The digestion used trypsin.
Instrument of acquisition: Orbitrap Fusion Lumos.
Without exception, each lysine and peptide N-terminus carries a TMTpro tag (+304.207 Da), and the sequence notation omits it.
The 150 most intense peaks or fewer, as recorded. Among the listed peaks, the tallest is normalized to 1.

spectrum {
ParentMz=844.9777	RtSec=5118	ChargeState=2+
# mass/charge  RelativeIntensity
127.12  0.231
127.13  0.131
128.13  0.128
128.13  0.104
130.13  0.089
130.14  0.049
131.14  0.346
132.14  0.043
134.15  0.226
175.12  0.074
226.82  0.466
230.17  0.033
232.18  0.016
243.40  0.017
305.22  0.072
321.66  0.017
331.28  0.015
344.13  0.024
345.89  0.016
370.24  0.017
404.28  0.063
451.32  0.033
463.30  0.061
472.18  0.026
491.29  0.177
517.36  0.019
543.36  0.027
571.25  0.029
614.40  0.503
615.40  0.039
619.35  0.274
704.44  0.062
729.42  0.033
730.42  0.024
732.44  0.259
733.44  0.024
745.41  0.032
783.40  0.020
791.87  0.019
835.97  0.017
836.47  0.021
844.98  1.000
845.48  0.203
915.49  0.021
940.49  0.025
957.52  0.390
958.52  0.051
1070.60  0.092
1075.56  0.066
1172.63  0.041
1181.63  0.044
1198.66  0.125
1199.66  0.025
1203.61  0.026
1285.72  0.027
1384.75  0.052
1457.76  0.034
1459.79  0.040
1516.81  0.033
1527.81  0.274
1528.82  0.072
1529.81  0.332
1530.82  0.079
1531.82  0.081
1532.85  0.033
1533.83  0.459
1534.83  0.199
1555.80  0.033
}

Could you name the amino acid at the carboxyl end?
R = arginine.

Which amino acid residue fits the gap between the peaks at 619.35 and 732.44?
Difference 113.09, in line with leucine or isoleucine (L/I) (residue mass 113.08).

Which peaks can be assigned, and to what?
175.12: y1 +R, 543.36: y5, 614.40: y6 +A, 729.42: y7 +D, 957.52: y9 +PM, 1070.60: y10 +I, 1198.66: y11 +Q, 491.29: b1 +W, 619.35: b2 +Q, 732.44: b3 +I, 1075.56: b6 +PMD, 1203.61: b8 +AG, 370.24: y3-NH3, 940.49: y9-NH3, 1181.63: y11-NH3, 463.30: a1, 704.44: a3, 835.97: prec-H2O^2, 836.47: prec-NH3^2, 844.98: prec^2, 344.13: internal PMD, 472.18: internal PMDAG, 571.25: internal PMDAGV, 305.22: tag ion, 127.12: reporter, 127.13: reporter, 128.13: reporter, 128.13: reporter, 130.13: reporter, 130.14: reporter, 131.14: reporter, 132.14: reporter, 134.15: reporter, 615.40: y6+i, 730.42: y7+i, 733.44: b3+i, 845.48: prec^2+i, 958.52: y9+i, 1199.66: y11+i

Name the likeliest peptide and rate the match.
WQIPMDAGVVLR
Assignment confidence: confident, 99%

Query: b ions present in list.
b1, b2, b3, b6 and b8.

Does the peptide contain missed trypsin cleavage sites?
No missed sites.

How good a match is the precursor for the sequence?
The computed m/z is 844.9775; the error is therefore +0.2 ppm.

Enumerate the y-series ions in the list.
y1, y5, y6, y7, y9, y10 and y11.